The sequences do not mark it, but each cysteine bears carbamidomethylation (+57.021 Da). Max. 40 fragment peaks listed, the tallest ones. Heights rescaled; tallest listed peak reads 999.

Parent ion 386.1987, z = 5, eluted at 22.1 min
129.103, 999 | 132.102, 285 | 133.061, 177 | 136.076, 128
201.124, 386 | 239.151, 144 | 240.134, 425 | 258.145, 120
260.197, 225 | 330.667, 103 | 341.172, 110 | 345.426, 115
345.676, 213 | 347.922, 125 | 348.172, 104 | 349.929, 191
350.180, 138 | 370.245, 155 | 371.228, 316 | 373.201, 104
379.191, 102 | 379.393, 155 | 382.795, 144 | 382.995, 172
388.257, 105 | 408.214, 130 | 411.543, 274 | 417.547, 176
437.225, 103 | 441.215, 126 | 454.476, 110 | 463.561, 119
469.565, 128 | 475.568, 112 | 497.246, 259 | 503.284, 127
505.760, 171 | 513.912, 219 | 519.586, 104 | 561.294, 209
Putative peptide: DIRHDRAEKESSDQKL
Match probability: 90%
Molecular formula: C78H131N27O30; Backbone bonds with an ion: 7 of 15; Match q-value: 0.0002; From protein: Uncharacterized protein LOC113496134 (LOC113496134, A0A7E5VRY9); Protein positions: 914-929
Matched peaks: [(132.102, "y1"), (260.197, "y2"), (388.257, "y3"), (503.284, "y4"), (497.246, "b8^2"), (561.294, "b9^2"), (417.547, "b10^3"), (475.568, "b12^3"), (513.912, "b13^3"), (370.245, "y3-H2O"), (371.228, "y3-NH3"), (330.667, "y6-NH3^2"), (201.124, "a2"), (382.795, "precursor-NH3^5"), (382.995, "precursor-NH3^5 iso1")]

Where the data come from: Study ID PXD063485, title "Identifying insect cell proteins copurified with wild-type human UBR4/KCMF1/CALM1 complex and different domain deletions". Material from Trichoplusia ni was analysed. Sample conditions: strain: High Five cells; material: purified recombinant human UBR4/KCMF1/CALM1 complex with copurified insect proteins; extract: HisTrap affinity and size-exclusion purification. Enzyme: Asp-N. MS instrument: Orbitrap Exploris 480 | fragmentation: HCD.